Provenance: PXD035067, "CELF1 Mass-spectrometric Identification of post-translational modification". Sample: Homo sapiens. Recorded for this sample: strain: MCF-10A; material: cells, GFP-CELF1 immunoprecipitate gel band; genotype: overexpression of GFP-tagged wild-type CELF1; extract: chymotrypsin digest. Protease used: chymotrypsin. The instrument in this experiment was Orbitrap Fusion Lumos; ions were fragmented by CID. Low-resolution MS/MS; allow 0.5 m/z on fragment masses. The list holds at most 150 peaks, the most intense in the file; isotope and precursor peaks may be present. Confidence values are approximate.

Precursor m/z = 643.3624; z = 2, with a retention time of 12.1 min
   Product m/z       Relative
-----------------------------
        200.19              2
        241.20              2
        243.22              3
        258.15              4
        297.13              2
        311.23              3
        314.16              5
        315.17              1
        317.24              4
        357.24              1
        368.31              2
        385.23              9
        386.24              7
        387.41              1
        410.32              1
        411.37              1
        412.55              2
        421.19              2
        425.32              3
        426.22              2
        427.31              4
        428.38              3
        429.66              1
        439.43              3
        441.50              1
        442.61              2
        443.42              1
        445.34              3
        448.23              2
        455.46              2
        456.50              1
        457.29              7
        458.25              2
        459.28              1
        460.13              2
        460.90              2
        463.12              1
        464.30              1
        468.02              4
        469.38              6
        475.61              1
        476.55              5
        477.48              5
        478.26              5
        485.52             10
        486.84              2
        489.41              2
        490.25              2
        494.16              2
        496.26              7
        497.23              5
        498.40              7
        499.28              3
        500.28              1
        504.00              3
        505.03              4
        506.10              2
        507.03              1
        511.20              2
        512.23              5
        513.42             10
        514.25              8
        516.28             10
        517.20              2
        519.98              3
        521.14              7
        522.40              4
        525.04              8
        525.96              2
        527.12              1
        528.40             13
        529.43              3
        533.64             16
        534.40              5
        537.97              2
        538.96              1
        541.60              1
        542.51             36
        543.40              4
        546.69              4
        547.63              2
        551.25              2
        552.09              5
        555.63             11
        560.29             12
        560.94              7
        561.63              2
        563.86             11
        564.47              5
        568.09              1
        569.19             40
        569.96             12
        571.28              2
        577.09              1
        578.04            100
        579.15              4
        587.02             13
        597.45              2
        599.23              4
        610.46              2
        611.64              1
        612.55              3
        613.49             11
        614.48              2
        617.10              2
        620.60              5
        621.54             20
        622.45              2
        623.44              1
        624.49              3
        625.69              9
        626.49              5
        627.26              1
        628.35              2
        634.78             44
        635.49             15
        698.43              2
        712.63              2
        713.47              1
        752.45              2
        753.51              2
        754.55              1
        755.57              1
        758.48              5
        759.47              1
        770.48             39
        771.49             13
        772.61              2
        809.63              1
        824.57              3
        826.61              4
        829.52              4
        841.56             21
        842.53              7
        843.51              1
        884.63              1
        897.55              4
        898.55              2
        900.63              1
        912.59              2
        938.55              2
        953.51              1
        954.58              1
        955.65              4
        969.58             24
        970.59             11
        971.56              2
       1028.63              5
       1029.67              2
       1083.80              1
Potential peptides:
#1 TRKAALEAQNAL [very high, 99%]
Modified residues: none; Monoisotopic mass: 1284.7150 Da; Precursor neutral mass: 1284.710 Da; Residues whose order the peaks leave open: T1-R2, K3-A4, L6-E7
Ion assignments: 241.20 b_2-NH3, 258.15 b_2, 317.24 y_3, 445.34 y_4, 457.29 b_4, 458.25 b_4 13C, 485.52 b_9++, 516.28 y_5, 517.20 y_5 13C, 528.40 b_5, 529.43 b_5 13C, 542.51 b_10++, 578.04 b_11++, 624.49 b_6-NH3, 628.35 y_6-NH3, 634.78 prec-H2O++, 758.48 y_7, 759.47 y_7 13C, 770.48 b_7, 771.49 b_7 13C, 824.57 b_8-NH3, 829.52 y_8, 841.56 b_8, 842.53 b_8 13C, 969.58 b_9, 970.59 b_9 13C, 1028.63 y_10, 1029.67 y_10 13C